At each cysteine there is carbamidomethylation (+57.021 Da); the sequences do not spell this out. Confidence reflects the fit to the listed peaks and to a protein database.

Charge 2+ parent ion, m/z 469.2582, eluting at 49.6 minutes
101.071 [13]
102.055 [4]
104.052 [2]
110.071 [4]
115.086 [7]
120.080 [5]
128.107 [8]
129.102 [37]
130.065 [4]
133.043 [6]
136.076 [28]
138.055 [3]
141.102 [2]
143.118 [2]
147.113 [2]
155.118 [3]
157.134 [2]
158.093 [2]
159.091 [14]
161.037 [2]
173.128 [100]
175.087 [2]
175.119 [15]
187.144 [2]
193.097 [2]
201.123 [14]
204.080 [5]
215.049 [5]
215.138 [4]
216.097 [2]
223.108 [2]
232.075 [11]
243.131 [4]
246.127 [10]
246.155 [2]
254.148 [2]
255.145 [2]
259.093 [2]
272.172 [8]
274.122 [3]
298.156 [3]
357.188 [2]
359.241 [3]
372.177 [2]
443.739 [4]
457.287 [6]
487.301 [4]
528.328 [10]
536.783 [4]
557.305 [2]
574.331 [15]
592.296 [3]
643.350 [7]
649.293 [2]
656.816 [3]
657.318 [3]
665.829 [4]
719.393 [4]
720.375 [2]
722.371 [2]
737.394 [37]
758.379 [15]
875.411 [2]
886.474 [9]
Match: SIYSQLAR 0.99
Chemical formula: C41H68N12O13
Theoretical neutral mass: 936.5029 Da
Matched intensity: 49%
Species: Cupriavidus metallidurans
Order not fixed by the main ion series: S1-I2
Peak labels: 101.071: Imm-Q | 136.076: Imm-Y | 158.093: y1-17 | 173.128: a2 | 175.119: y1 | 201.123: b2 | 216.097: internal SQ | 246.155: y2 | 359.241: y3 | 487.301: y4 | 557.305: y5-17 | 574.331: y5 | 719.393: y6-18 | 720.375: y6-17 | 737.394: y6
Likely co-fragmented peptide: TVACIEEWKDDAGKPR (4+), giving 272.172: y2 | 457.287: y4 | 528.328: y5 | 643.350: y6 | 758.379: y7 | 886.474: y8

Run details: This one is from Cupriavidus metallidurans CH34. The sample was digested using trypsin. Fragmentation was carried out by HCD, with Orbitrap Exploris 480 as the instrument.